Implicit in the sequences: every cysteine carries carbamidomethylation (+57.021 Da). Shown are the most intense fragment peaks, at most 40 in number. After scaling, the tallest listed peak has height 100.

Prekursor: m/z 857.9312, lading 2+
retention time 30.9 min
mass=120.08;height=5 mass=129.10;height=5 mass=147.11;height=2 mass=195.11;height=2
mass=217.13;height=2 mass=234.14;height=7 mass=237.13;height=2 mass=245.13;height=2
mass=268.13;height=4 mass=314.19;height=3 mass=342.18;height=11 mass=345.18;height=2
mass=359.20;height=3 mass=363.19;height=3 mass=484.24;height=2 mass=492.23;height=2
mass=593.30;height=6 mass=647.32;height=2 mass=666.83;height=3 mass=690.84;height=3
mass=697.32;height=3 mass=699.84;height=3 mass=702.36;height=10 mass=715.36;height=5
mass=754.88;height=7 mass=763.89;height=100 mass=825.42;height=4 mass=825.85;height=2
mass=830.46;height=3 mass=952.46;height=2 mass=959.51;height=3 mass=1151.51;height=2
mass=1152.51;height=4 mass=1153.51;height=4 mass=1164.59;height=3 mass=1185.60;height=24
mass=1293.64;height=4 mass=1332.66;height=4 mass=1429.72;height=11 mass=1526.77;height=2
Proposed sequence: STPPFPEEKPLEESK (confidence 0.99)
PTMs: none | Molecular formula: C77H119N17O27 | Monoisotopic mass: 1713.8461 Da | Precursor error: +1.0 ppm | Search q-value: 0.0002 | Protein match: Cardiomyopathy-associated protein 5 (CMYA5, Q8N3K9) | Species: Homo sapiens | Order not shown by the fragments: S1-T2, P6-E7, P10-L11
Ion assignments:
m/z 120.08: Imm-F
m/z 129.10: y1-18
m/z 147.11: y1
m/z 195.11: int. PP
m/z 217.13: int. PF-28
m/z 234.14: y2
m/z 245.13: int. PF
m/z 268.13: b3-18
m/z 342.18: int. PPF
m/z 345.18: y3-18
m/z 363.19: y3
m/z 484.24: int. PEEK
m/z 492.23: y4
m/z 593.30: y10^2
m/z 666.83: y11^2
m/z 697.32: int. PPFPEE
m/z 702.36: y6
m/z 715.36: y12^2
m/z 754.88: y13-18^2
m/z 763.89: y13^2
m/z 830.46: y7
m/z 959.51: y8
m/z 1185.60: y10
m/z 1332.66: y11
m/z 1429.72: y12
m/z 1526.77: y13

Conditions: Taxon: Homo sapiens. Recorded for this sample: material: right atrium biopsy; clinical group: mitral valve regurgitation; fraction: 2. Digestion was done with trypsin. These are HCD spectra acquired on Q Exactive.